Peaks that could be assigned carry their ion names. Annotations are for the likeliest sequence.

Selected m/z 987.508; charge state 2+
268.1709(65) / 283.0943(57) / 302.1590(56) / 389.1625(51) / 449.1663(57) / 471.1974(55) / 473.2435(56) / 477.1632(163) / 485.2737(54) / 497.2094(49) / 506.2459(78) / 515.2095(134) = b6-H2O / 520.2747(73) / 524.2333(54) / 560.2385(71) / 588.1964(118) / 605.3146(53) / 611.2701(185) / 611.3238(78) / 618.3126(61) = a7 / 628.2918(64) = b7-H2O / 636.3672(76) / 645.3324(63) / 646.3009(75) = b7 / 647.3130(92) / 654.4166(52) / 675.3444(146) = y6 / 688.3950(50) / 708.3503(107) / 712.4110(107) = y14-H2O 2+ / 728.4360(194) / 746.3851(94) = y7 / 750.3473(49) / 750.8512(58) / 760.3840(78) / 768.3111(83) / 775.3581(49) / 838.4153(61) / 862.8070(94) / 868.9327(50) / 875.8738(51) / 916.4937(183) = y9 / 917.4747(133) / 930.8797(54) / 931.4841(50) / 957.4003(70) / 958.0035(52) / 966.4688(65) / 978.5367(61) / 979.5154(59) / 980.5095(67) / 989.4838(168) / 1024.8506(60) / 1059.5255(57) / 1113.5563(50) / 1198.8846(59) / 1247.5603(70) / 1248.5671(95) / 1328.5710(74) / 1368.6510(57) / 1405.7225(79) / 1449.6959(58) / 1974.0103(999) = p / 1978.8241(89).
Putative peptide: STEGSAILDIAGLAAVTDNR (0.60)

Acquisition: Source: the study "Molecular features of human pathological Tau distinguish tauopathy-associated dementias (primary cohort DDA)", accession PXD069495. Taxonomy: Homo sapiens. Sample details: material: cerebral cortex; clinical group: chronic traumatic encephalopathy; extract: sarkosyl-insoluble fraction. Cleaved with trypsin. Data acquired on timsTOF Pro.